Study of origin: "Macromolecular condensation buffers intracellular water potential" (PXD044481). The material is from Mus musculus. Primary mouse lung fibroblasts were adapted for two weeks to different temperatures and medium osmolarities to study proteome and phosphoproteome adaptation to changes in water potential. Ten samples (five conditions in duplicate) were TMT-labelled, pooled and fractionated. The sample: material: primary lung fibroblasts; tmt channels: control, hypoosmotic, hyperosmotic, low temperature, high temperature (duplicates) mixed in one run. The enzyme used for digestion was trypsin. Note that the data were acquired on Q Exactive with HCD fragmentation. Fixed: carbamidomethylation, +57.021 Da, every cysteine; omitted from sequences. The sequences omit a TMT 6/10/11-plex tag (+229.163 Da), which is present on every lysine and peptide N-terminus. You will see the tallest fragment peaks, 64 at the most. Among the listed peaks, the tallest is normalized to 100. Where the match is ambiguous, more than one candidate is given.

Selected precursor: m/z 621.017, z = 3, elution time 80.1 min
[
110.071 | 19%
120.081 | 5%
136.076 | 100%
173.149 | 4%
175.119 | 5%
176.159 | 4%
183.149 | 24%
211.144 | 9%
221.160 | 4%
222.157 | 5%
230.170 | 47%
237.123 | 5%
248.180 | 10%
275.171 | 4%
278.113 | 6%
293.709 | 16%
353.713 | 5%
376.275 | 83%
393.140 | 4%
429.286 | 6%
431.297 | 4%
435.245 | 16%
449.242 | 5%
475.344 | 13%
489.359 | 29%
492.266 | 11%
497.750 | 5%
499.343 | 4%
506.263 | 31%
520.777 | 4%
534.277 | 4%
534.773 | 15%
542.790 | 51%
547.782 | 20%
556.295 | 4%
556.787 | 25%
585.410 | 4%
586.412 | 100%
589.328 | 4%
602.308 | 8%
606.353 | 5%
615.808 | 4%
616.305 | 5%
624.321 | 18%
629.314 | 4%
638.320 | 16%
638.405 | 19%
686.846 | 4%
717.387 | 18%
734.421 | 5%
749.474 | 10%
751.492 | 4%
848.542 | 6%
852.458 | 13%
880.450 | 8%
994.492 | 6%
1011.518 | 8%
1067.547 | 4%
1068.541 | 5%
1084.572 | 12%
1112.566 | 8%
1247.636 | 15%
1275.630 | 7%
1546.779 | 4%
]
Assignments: y1 +K = 376.28; y2 +I = 489.36; y3 +P = 586.41; y3++ = 293.71; y4 +Y = 749.47; b2++ +YR = 275.17; b3 +G = 606.35; b5++ +QY = 449.24; b6 +N = 1011.52; b6++ = 506.26; b7 +T = 1112.57; b7++ = 556.79; b8 +Y = 1275.63; b8++ = 638.32; b9++ +P = 686.85; b3-NH3 = 589.33; b4-NH3 = 717.39; b5-NH3 = 880.45; b6-NH3 = 994.49; b6-NH3++ = 497.75; b7-H2O++ = 547.78; b8-H2O++ = 629.31; a7 = 1084.57; a8 = 1247.64; internal PI-CO = 183.15; internal PI = 211.14; internal YN = 278.11; Imm-Y = 136.08; intact tag = 230.17
Proposed sequence: YRGQYNTYPIK (secure)
PTMs: only the fixed ones | Chemical formula: C81[13C]8H135N19[15N]2O22 | Explained intensity: 68% | Backbone bonds with an ion: 8 of 10 | Protein match: Protein transport protein Sec61 subunit alpha isoform 1 (Sec61a1, P61620) | Protein's organism: Mus musculus